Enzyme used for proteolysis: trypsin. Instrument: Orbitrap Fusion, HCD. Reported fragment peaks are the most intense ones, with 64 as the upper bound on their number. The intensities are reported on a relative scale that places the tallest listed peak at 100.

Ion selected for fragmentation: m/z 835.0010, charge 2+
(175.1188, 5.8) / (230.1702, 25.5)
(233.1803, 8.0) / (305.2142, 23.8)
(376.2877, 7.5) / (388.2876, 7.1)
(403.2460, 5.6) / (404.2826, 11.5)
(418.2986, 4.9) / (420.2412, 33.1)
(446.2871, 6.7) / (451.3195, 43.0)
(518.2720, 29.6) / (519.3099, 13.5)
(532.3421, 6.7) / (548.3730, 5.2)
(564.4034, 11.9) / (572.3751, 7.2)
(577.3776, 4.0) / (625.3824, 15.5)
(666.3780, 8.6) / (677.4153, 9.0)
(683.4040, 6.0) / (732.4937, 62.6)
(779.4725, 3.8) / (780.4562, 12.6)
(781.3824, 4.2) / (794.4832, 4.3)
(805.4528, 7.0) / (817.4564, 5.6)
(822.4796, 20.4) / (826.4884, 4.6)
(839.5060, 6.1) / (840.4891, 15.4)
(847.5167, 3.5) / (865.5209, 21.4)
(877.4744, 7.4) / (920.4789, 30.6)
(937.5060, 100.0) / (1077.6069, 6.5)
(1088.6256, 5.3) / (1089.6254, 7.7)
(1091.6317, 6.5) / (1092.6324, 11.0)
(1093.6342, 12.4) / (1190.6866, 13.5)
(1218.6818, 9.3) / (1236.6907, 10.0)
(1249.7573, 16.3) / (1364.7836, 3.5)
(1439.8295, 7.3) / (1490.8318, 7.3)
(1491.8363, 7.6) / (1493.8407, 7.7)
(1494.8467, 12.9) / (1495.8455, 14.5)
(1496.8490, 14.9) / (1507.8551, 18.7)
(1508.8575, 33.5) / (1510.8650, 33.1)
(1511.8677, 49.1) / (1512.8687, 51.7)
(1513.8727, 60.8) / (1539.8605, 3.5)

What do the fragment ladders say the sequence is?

Precursor m/z = 835.0010, charge = 2+, neutral mass = 1667.987 Da.

Starting from water plus a proton (19.018), the y series reads from the C-terminus:
y1 451.3195: +432.3017 = K(+304.21)
y2 564.4034: +113.0839 = L/I
y4 732.4937: +168.0903 = maybe A + P; order not shown
y5 847.5167: +115.0230 = D
y ion 1249.7573: +402.2406 = a gap (residues unknown)
Last y ion to MH+: 419.24 = D with the terminal +304.21

b ladder, starting at 1.007 for a proton, read from the N-terminus:
b1 420.2412: +419.2339 = D with the terminal +304.21
b2 519.3099: +99.0687 = V
b3 666.3780: +147.0681 = F
b4 822.4796: +156.1016 = R
b5 937.5060: +115.0264 = D
b ion 1218.6818: +281.1758 = a gap (residues unknown)
From the last b ion to the whole peptide (MH+ - H2O): 432.30 = K(+304.21)

Together the steps give [TMTpro]-DVFRD<168.0903>LK[TMTpro], with each open stretch written as its mass. L stands for leucine or isoleucine, which have the same mass.

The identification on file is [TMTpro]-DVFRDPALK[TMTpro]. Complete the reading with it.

168.0903 Da is PA, whose residues add up to 168.090.
Peptide mass: 1667.986 Da (calculated).

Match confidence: 99%
Ion assignments: 451.32 = y1, 564.40 = y2, 732.49 = y4, 847.52 = y5, 1249.76 = y8, 625.38 = y8++, 420.24 = b1, 519.31 = b2, 666.38 = b3, 822.48 = b4, 937.51 = b5, 1218.68 = b8, 805.45 = b4-NH3, 920.48 = b5-NH3, 794.48 = a4, 1190.69 = a8, 826.49 = parent-NH3++, 403.25 = VFR internal, 518.27 = VFRD internal, 305.21 = whole tag